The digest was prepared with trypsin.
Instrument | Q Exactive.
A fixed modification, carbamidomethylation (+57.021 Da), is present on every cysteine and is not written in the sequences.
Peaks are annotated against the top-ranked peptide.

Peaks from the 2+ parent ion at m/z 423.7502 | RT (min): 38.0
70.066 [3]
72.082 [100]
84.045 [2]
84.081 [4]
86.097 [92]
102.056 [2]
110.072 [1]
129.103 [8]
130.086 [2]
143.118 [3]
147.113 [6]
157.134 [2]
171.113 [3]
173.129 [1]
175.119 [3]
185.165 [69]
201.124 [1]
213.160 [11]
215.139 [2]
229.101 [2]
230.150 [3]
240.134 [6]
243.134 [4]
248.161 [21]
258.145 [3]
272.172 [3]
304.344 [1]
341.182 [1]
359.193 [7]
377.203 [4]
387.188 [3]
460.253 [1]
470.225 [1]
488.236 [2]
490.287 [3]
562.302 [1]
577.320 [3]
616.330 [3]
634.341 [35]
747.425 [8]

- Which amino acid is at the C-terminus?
  K (lysine).

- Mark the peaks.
  y(1): 147.113
y(2): 248.161
y(3): 377.203
y(4): 490.287
y(5): 577.320
y(6): 634.341
y(7): 747.425
b(2): 213.160
y(1)-H2O: 129.103
y(1)-NH3: 130.086
y(2)-H2O: 230.150
y(3)-H2O: 359.193
y(6)-H2O: 616.330
a(2): 185.165
int LG-CO: 143.118
int LG: 171.113
int SL-CO: 173.129
int SL: 201.124
int LE-CO: 215.139
int LGS-H2O: 240.134
int LE: 243.134
int LGS: 258.145
int GSLE: 387.188
imm(V): 72.082
imm(E-H2O): 84.045
imm(K-NH3): 84.081
imm(L/I): 86.097
imm(E): 102.056

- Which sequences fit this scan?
  VLGSLETK [secure]

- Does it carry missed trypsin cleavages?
  No site was missed.

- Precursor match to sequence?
  From the calculated m/z, 423.7502, an error of 0.0 ppm follows.

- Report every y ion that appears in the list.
  y1, y2, y3, y4, y5, y6 and y7.

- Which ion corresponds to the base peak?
  The signal at m/z 72.082 corresponds to imm(V), namely the immonium ion of valine.